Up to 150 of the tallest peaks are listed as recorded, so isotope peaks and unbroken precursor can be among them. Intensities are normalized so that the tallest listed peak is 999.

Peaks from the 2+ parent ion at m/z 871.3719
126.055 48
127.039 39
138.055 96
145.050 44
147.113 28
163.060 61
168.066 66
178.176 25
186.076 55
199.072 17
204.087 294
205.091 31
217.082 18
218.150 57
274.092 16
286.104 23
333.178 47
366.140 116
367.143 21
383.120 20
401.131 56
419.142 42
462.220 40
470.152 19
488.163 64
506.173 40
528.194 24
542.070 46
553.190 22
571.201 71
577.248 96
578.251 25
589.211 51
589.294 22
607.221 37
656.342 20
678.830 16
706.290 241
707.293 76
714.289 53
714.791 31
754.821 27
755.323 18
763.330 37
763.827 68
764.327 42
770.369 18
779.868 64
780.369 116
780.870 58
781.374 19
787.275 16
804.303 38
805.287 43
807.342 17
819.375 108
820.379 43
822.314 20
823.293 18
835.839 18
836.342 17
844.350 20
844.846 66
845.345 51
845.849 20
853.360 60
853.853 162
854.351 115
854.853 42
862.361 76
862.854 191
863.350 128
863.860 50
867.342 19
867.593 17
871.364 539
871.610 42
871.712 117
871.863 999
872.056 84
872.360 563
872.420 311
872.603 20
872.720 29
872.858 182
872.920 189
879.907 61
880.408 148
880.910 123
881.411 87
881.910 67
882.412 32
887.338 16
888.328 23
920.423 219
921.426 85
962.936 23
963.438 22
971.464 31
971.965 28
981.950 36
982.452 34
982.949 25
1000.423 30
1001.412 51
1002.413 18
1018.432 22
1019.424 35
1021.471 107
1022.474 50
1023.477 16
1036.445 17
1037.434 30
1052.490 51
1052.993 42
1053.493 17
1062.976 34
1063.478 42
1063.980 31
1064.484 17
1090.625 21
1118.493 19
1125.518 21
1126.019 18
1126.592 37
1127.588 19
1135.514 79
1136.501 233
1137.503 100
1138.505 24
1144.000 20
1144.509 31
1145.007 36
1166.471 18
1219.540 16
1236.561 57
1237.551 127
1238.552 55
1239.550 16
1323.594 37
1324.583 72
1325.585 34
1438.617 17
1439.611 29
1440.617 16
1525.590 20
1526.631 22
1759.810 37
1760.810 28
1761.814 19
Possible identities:
1. ESSDSTNTTIEDEDAK, 0.99
Calculated mass: 1740.7174 Da; Cleavages seen: 14 of 15; Source protein: Calcium/calmodulin-dependent protein kinase type II subunit beta (Camk2b, P28652); Position in protein: 393-408; Species: Mus musculus; Neutral mass: 1740.729 Da; Residues whose order the peaks leave open: E1-S2
Fragment ions: y1 at 147.113; b2-H2O at 199.072; b2 at 217.082; y2 at 218.150; b3-H2O at 286.104; y3 at 333.178; b4-H2O at 401.131; b4 at 419.142; y4 at 462.220; b5-H2O at 488.163; b5 at 506.173; y5 at 577.248; y5 iso1 at 578.251; b6-H2O at 589.211; b6 at 607.221; y6 at 706.290; y6 iso1 at 707.293; y14-NH3²⁺ at 754.821; y14-NH3²⁺ iso1 at 755.323; y14²⁺ at 763.330; y14²⁺ iso1 at 763.827; y14²⁺ iso2 at 764.327; b8-H2O at 804.303; b8-NH3 at 805.287; y7 at 819.375; y7 iso1 at 820.379; b8 at 822.314; parent-H2O²⁺ at 862.361; parent-NH3²⁺ at 862.854; parent-NH3²⁺ iso1 at 863.350; parent²⁺ at 871.364; parent²⁺ iso1 at 871.863; parent²⁺ iso2 at 872.360; y8 at 920.423; y8 iso1 at 921.426; b10-H2O at 1018.432; b10-NH3 at 1019.424; y9 at 1021.471; y9 iso1 at 1022.474; y9 iso2 at 1023.477; b10 at 1036.445; y10-NH3 at 1118.493; y10 at 1135.514; y11-NH3 at 1219.540; y11 at 1236.561; y12 at 1323.594; y13 at 1438.617; y13 iso1 at 1439.611; y13 iso2 at 1440.617

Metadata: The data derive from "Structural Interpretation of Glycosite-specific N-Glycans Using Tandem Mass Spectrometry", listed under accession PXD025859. Sample details: organism: Mus musculus; material: brain; treatment: untreated; extract: MAX glycopeptide enrichment. enzyme=trypsin. Acquisition details: instrument Orbitrap Fusion Lumos, fragmentation HCD.